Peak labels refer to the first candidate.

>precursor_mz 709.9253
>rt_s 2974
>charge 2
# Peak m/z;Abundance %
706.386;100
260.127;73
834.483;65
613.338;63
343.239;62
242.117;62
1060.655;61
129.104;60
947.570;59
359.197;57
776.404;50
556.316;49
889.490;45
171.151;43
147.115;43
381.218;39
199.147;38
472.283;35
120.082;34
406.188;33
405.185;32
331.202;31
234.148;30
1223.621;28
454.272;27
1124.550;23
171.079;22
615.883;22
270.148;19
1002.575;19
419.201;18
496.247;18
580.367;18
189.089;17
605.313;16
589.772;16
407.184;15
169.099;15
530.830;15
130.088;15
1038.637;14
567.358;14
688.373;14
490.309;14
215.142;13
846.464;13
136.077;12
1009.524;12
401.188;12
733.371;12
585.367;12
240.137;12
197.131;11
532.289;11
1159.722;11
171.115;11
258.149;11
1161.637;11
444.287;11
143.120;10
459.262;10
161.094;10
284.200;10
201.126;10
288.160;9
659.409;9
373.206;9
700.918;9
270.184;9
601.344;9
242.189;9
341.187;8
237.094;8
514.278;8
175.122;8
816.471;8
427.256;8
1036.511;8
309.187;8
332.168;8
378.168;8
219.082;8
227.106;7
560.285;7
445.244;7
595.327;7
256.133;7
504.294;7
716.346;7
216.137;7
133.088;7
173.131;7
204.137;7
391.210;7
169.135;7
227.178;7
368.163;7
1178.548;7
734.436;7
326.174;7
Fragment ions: y1 147.115 | y2 234.148 | y3 381.218 | y4 496.247 | y6 706.386 | y7 834.483 | y8 947.570 | y9 1060.655 | y9²⁺ 530.830 | y10 1159.722 | y10²⁺ 580.367 | y11²⁺ 615.883 | b2 189.089 | b3 260.127 | b4 359.197 | b5 472.283 | b6 585.367 | b10 1038.637 | y1-H2O 129.104 | y1-NH3 130.088 | y2-H2O 216.137 | y6-H2O 688.373 | y7-H2O 816.471 | b2-H2O 171.079 | b3-H2O 242.117 | b4-H2O 341.187 | b5-H2O 454.272 | b6-H2O 567.358 | a2 161.094 | a4 331.202 | a5 444.287 | p-H2O²⁺ 700.918 | AV-CO internal 143.120 | AV internal 171.115 | LL internal 227.178 | SAV-H2O internal 240.137 | LK internal 242.189 | SAV internal 258.149 | AVL internal 284.200 | PID internal 326.174 | Imm-F 120.082
Interpretation: TSAVLLKPIDFSK (99%)
Mods: none
Elemental formula: C66H111N15O19
Precursor error: +12.7 ppm
Bond coverage: 10 of 12
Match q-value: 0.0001
Protein's organism: Leuconostoc gasicomitatum
Observed mass: 1417.836 Da
Order not fixed by the main ion series: T1-S2, P8-I9
Looks chimeric with: LSSMILYGPPGTGK (2+, m/z 710.89): b2 201.126 | y2 204.137 | b3 288.160 | b4 419.201 | y5 459.262 | b5 532.289 | y6 556.316 | y7 613.338 | y8 776.404 | y9 889.490 | y10 1002.575

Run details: The protein sample was treated with trypsin for digestion. Instrument: Q Exactive HF-X, HCD.